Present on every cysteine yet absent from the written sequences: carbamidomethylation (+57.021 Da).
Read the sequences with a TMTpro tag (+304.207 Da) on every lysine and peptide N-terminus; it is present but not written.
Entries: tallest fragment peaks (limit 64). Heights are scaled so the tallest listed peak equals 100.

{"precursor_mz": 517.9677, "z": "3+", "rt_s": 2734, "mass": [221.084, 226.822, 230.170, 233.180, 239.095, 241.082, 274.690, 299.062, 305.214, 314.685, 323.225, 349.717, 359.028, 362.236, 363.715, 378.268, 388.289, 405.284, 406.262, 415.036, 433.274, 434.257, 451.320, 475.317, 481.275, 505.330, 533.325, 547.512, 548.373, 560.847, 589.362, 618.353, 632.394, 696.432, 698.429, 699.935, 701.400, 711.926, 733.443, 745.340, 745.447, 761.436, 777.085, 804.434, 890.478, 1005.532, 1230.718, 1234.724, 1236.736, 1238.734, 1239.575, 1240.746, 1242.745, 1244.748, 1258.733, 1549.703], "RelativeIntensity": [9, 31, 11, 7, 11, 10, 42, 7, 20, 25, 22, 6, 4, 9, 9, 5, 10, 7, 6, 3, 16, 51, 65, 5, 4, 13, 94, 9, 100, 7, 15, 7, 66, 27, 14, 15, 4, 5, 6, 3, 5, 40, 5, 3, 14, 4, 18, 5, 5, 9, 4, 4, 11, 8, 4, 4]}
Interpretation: EVVEENPK 99%
Chemical formula: C56[13C]14H116N12[15N]4O22
Precursor mass error: +0.7 ppm
Matched intensity: 56%
Bonds covered: 7 of 7
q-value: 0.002
From protein: Cytochrome c domain-containing protein (Bd2528, Q6MK82)
Location: 263-270
Species: Bdellovibrio bacteriovorus
Observed mass: 1550.881 Da
Order not shown by the fragments: none
Peak identities:
- y2, 548.373
- b2, 533.325
- b3, 632.394
- y1, 451.320
- b1, 434.257
- y2 2+, 274.690
- b4, 761.436
- intact tag, 305.214
- b5, 890.478
- a2, 505.330
- a4, 733.443
- a1, 406.262

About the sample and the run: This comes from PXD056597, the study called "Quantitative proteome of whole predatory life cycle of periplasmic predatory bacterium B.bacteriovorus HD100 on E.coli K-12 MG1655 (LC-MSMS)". Sample origin: Bdellovibrio bacteriovorus HD100. Experimental condition: strain: HD100 and K-12 MG1655; material: cell pellet; genotype: wild type; medium: Ca/HEPES buffer. The proteins underwent trypsin digestion. Acquisition was done on Orbitrap Fusion Lumos.